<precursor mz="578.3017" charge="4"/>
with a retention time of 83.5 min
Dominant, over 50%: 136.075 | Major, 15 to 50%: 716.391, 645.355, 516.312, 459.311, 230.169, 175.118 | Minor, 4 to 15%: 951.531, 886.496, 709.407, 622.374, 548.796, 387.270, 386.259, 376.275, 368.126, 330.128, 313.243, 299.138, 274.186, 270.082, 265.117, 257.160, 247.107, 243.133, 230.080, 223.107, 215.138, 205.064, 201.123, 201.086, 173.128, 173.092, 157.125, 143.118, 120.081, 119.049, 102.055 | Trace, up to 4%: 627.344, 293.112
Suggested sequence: TK[+229.1629]YSLEYYM[+15.9949]GLAEELVR
How sure: 99%
Theoretical neutral mass: 2309.1816 Da
Matched intensity: 85%
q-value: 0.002
Observed mass: 2309.178 Da
Peak identities: y1 +R = 175.118 | y2 +V = 274.186 | y3 +L = 387.270 | y4 +E = 516.312 | y5 +E = 645.355 | y6 +A = 716.391 | y8 +GL = 886.496 | b2 +TK[+229.1629] = 459.311 | b3 +Y = 622.374 | b4 +S = 709.407 | b6 +LE = 951.531 | y2-NH3 = 257.160 | y5-H2O = 627.344 | b7-H2O++ = 548.796 | internal AE-CO = 173.092 | internal SL-CO = 173.128 | internal AE = 201.086 | internal SL = 201.123 | internal M[+15.9949]G = 205.064 | internal LE-CO = 215.138 | internal LE = 243.133 | internal EY-CO = 265.117 | internal EY = 293.112 | internal AEE = 330.128 | internal YM[+15.9949]G = 368.126 | Imm-E = 102.055 | Imm-Y = 136.075 | tag ion = 230.169

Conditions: Sample: Mus musculus. Experimental condition: material: CD4+ T cell blasts; extract: streptavidin affinity purification; mixed: p110δ-AviTag vs control pull-down, unstimulated vs TCR-stimulated. The protease used was trypsin. Acquired on Q Exactive Plus with HCD.